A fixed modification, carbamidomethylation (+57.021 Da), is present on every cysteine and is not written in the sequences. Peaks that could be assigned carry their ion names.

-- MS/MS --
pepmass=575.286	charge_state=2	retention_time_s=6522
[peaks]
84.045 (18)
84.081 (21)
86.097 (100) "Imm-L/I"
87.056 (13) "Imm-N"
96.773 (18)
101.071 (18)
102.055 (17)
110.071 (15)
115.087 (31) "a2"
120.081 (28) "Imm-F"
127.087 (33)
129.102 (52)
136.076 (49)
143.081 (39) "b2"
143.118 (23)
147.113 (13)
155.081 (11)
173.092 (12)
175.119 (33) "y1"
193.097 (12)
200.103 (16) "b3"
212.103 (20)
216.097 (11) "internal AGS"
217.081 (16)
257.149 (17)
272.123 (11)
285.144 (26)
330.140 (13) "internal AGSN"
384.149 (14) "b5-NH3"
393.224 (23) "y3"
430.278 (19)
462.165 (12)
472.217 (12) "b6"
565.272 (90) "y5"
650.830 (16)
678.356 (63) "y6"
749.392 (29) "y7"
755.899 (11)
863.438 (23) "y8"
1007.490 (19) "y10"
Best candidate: AAGSNAIGDAFR (confidence 0.99)
Mods: none | Elemental formula: C48H76N16O17 | Calculated monoisotopic mass: 1148.5574 Da | Cleavages seen: 8 of 11 | Precursor neutral mass: 1148.557 Da

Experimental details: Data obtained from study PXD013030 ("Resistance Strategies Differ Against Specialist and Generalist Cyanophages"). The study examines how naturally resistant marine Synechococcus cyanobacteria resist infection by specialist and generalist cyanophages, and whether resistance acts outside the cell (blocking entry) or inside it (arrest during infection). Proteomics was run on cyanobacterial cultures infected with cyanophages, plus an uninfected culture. The sample: organism: Synechococcus; treatment: cyanophage infection. Protease used: trypsin. The fragmentation method was HCD, and the measurements were made on Q Exactive.